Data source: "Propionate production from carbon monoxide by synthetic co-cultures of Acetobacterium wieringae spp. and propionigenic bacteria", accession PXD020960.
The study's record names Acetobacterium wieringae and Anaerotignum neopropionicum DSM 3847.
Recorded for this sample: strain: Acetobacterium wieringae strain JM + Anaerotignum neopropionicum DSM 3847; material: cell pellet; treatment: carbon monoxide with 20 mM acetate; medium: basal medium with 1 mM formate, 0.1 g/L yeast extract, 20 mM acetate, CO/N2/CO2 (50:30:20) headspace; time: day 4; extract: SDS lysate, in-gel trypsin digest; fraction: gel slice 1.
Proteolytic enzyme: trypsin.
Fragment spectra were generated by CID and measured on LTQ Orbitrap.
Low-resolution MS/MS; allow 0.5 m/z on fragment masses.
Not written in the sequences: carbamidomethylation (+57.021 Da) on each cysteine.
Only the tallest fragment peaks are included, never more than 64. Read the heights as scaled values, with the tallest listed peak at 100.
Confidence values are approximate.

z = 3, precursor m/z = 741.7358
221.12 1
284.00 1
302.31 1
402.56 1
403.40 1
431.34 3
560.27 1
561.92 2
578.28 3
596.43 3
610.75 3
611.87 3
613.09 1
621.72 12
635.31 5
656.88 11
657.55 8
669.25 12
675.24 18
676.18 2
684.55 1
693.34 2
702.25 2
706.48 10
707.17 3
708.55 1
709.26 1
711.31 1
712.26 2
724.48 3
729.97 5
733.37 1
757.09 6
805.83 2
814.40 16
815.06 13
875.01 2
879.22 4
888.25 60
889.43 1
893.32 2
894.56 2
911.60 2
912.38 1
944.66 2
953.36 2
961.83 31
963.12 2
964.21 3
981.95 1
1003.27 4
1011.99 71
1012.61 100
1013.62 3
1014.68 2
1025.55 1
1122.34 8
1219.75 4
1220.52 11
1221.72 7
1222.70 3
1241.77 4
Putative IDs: {"TVTFFDTVAPTVSKVEVTGPK": "99%"}
PTMs: none; Bonds covered: 8 of 20; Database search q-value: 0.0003; Protein match: Clostridial hydrophobic W (FXB42_07820, A0A5D0WNU2); Measured neutral mass: 2222.186 Da; Residues the ladder does not order: T1-V2, T3-F4, P10-V12, S13-K21
Peak identities: [(431.34, "b4-H2O"), (578.28, "b5-H2O"), (596.43, "b5"), (621.72, "y12++"), (656.88, "y13++"), (669.25, "y19-H2O+++"), (675.24, "y19+++ or b13-H2O++"), (706.48, "y14++"), (757.09, "y15++"), (814.40, "y16++"), (888.25, "y17++"), (944.66, "y9"), (961.83, "y18++ or b18++"), (1003.27, "y19-H2O++"), (1011.99, "y19++"), (1241.77, "y12")]